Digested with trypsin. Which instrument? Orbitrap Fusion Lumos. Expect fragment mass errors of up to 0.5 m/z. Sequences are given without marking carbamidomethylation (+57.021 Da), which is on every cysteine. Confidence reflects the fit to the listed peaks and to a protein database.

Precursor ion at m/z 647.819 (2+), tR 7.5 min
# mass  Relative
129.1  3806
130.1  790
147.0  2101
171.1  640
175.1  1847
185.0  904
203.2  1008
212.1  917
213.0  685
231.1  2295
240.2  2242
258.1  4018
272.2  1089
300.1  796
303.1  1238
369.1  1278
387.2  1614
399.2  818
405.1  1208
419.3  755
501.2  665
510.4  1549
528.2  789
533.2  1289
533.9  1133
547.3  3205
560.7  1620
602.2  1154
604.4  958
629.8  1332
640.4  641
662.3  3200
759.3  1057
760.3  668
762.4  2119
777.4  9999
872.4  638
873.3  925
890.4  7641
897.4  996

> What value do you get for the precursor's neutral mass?
Multiplying (m/z − 1.00728) by 2 gives a neutral mass of 1293.623 Da.

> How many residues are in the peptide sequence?
Length: 11 residues.

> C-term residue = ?
K (lysine).

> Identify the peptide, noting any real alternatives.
{"SSTEIDDMLRK": "confident"}

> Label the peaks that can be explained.
mz,ion
303.1,y2
547.3,y4
662.3,y5
777.4,y6
890.4,y7
510.4,y8++
560.7,y9++
604.4,y10++
175.1,b2
405.1,b4
129.1,y1-H2O
399.2,y3-NH3
759.3,y6-H2O
872.4,y7-H2O
873.3,y7-NH3
258.1,b3-H2O
387.2,b4-H2O
147.0,y1 or a2

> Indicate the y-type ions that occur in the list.
y2, y4, y5, y6, y7, y8, y9 and y10.

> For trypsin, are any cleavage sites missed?
1 altogether: after R10.

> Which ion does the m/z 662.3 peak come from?
Peak at m/z 662.3, assigned y5: the last 5 residues (DMLRK), charge 1+.

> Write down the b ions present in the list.
b2 and b4.